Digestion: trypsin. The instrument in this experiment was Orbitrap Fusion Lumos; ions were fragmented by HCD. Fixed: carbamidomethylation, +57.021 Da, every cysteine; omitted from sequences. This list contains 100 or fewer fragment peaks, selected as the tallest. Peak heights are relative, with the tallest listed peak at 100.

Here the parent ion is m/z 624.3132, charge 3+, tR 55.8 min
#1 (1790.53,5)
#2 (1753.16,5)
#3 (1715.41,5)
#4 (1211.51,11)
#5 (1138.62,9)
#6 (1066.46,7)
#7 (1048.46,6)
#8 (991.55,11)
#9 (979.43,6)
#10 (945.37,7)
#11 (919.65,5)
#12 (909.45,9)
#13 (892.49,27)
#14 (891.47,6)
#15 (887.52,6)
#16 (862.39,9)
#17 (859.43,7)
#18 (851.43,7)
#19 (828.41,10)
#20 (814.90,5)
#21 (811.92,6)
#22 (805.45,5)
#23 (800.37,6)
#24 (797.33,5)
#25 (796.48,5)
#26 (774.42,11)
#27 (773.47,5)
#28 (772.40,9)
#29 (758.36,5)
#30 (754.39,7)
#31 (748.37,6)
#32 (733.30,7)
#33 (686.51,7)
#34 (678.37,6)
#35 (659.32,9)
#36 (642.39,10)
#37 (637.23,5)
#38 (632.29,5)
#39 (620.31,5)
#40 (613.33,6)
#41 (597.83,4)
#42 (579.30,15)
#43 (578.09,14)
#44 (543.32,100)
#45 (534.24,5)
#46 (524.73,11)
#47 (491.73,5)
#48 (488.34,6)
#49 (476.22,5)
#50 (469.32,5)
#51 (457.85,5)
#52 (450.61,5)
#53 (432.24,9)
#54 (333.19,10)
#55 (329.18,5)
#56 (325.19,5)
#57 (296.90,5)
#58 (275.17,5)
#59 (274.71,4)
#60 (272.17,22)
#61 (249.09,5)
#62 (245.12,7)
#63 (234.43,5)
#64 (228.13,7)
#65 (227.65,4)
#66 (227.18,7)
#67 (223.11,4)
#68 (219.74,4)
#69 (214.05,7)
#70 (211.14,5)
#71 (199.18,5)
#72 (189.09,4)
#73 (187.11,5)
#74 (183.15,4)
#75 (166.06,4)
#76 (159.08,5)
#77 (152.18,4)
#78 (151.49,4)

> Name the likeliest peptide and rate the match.
TM(+15.99)EAFHFVSYVPITGR
Estimated probability: 90%

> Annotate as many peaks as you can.
333.19  y3
543.32  y5
272.17  y5²⁺
642.39  y6
805.45  y7
892.49  y8
991.55  y9
1138.62  y10
811.92  y14²⁺
249.09  b2
733.30  b6
979.43  b8
1066.46  b9
1048.46  b9-H2O
524.73  b9-H2O²⁺
1211.51  b10-H2O
159.08  int(TG)
183.15  int(PI-CO)
187.11  int(VS)
211.14  int(PI)